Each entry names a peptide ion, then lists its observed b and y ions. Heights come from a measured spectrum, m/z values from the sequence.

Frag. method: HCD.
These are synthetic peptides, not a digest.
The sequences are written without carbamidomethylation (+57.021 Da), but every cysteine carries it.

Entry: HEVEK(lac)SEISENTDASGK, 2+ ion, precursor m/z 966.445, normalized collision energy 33
147.113 10 y1
204.134 26 y2
267.109 100 b2
291.166 40 y3
362.203 38 y4
366.177 33 b3
477.230 18 y5
495.220 31 b4
556.267 2 b9 2+
578.278 16 y6
692.321 24 y7
695.336 34 b5
719.339 3 y13 2+
728.334 3 b12 2+
782.368 13 b6
821.364 11 y8
821.366 11 b14 2+
893.392 14 b16 2+
908.396 50 y9
911.411 31 b7
1021.480 16 y10
1024.495 33 b8
1111.527 9 b9
1150.522 13 y11
1237.554 38 y12
1240.569 9 b10
1354.612 5 b11
1437.670 17 y13
1455.660 2 b12
1566.713 17 y14
1570.687 8 b13
1641.724 4 b14
1665.781 21 y15
1728.756 2 b15
1794.824 5 y16

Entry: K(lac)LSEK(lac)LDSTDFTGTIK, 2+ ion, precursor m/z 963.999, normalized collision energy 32
147.113 35 y1
260.197 17 y2
314.207 100 b2
361.245 3 y3
401.239 53 b3
418.266 18 y4
519.314 32 y5
530.282 31 b4
599.304 18 y11 2+
666.382 31 y6
730.398 3 b5
781.409 30 y7
834.404 5 b14 2+
843.482 13 b6
882.457 25 y8
969.489 56 y9
1045.541 4 b8
1084.516 75 y10
1197.600 33 y11
1261.616 6 b10
1397.716 54 y12
1509.732 4 b12
1526.758 11 y13
1613.791 30 y14

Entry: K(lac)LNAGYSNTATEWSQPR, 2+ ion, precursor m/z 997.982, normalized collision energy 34
175.119 16 y1
272.172 52 y2
314.207 54 b2
400.230 16 y3
428.250 74 b3
487.262 46 y4
499.287 28 b4
556.309 9 b5
673.342 47 y5
802.384 23 y6
841.382 4 y15 2+
903.432 45 y7
974.469 53 y8
1075.517 34 y9
1189.560 38 y10
1276.592 100 y11
1439.655 36 y12
1496.676 86 y13
1567.714 32 y14
1681.756 48 y15
1794.841 8 y16

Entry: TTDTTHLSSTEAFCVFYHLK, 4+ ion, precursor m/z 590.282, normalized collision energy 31
147.113 52 y1
203.103 71 b2
260.197 24 y2
318.130 16 b3
329.146 5 b6 2+
354.197 11 y5 2+
397.256 46 y3
403.732 2 y6 2+
472.720 9 b9 2+
483.747 25 y7 2+
501.243 9 y12 3+
520.225 3 b5
523.243 5 b10 2+
557.281 11 y8 2+
560.319 50 y4
587.765 15 b11 2+
623.283 13 b12 2+
657.284 7 b6
657.321 3 y10 2+
707.388 100 y5
719.342 4 y18 3+
753.025 3 y19 3+
770.368 4 b7
794.877 1 y13 2+
806.456 59 y6
857.400 10 b8
919.948 1 y15 2+
944.432 1 b9
966.487 73 y7
970.472 5 y16 2+
1045.480 2 b10
1113.555 12 y8
1174.522 8 b11
1184.592 17 y9
1245.559 5 b12
1313.635 4 y10
1392.628 6 b13

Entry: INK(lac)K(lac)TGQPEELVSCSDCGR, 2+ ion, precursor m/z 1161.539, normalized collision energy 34
175.119 36 y1
228.134 11 b2
232.140 12 y2
428.250 100 b3
628.366 16 b4
914.494 11 b7

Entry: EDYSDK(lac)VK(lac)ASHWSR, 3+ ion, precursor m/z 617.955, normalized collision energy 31
175.119 100 y1
245.077 50 b2
262.151 40 y2
293.148 15 y4 2+
336.664 5 y5 2+
372.183 25 y6 2+
408.140 3 b3
448.230 36 y3
455.195 12 b7 2+
472.241 89 y7 2+
495.172 11 b4
521.775 60 y8 2+
585.289 38 y4
621.833 67 y9 2+
672.321 47 y5
679.347 67 y10 2+
722.863 87 y11 2+
743.358 94 y6
804.394 29 y12 2+
861.908 2 y13 2+
943.474 80 y7
1042.543 27 y8
1242.659 1 y9
1357.686 1 y10

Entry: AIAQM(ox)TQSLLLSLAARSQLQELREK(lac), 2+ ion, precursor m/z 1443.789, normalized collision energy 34
185.128 1 b2
219.134 4 y1
632.307 2 b6
760.366 25 b7
847.398 3 b8
960.482 50 b9
1073.566 29 b10
1186.650 16 b11
1351.729 2 y23 2+
1700.929 96 y14
1814.013 100 y15
1927.097 38 y16

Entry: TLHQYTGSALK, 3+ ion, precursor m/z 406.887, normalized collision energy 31
147.113 76 y1
209.637 5 y4 2+
215.139 15 b2
238.147 4 y5 2+
260.197 26 y2
288.671 6 y6 2+
322.164 2 b5 2+
331.234 17 y3
352.198 17 b3
372.687 7 b6 2+
418.266 16 y4
434.232 1 y8 2+
475.287 100 y5
480.257 19 b4
502.762 21 y9 2+
559.304 9 y10 2+
576.335 33 y6
643.320 15 b5
739.398 18 y7
744.367 2 b6
801.389 3 b7
867.457 7 y8
959.458 1 b9

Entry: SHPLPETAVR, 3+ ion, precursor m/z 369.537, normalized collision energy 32
175.119 35 y1
218.121 1 b4 2+
223.640 4 y4 2+
225.098 100 b2
266.648 9 b5 2+
274.187 25 y2
322.151 18 b3
331.169 2 b6 2+
336.687 6 y6 2+
345.224 39 y3
381.693 1 b7 2+
435.235 70 b4
446.272 62 y4
532.288 5 b5
575.315 16 y5
661.330 14 b6
672.367 2 y6
762.378 1 b7
785.452 1 y7
833.415 1 b8

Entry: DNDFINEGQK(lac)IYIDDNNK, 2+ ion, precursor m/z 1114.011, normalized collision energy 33
230.077 20 b2
261.156 8 y2
345.104 100 b3
375.199 17 y3
490.226 25 y4
492.173 19 b4
605.253 44 y5
605.257 44 b5
718.337 19 y6
881.400 38 y7
1194.600 13 y9
1379.680 14 y11

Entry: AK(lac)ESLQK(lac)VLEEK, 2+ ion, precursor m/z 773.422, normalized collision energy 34
147.113 22 y1
272.160 99 b2
276.155 23 y2
401.203 32 b3
405.198 22 y3
488.235 7 b4
518.282 59 y4
617.350 45 y5
817.467 35 y6
929.494 13 b7
945.525 26 y7
1058.609 23 y8
1145.641 67 y9
1274.684 100 y10

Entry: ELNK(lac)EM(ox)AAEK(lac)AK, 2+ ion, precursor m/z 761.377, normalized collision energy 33
147.113 90 y1
218.150 58 y2
243.134 28 b2
357.177 35 b3
418.266 69 y3
547.309 56 y4
557.293 35 b4
583.292 14 y9 2+
618.346 84 y5
640.314 19 y10 2+
689.383 81 y6
836.418 84 y7
965.461 100 y8
1165.577 32 y9
1279.620 17 y10

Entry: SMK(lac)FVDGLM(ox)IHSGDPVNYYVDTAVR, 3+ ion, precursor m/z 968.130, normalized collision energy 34
175.119 100 y1
419.194 45 b7 2+
419.196 45 b3
446.272 29 y4
561.299 22 y5
823.431 20 y7
846.902 22 y15 2+
903.444 18 y16 2+
986.494 19 y8
1100.537 26 y9
1296.658 94 y11
1468.707 21 y13
1555.739 40 y14
1692.798 29 y15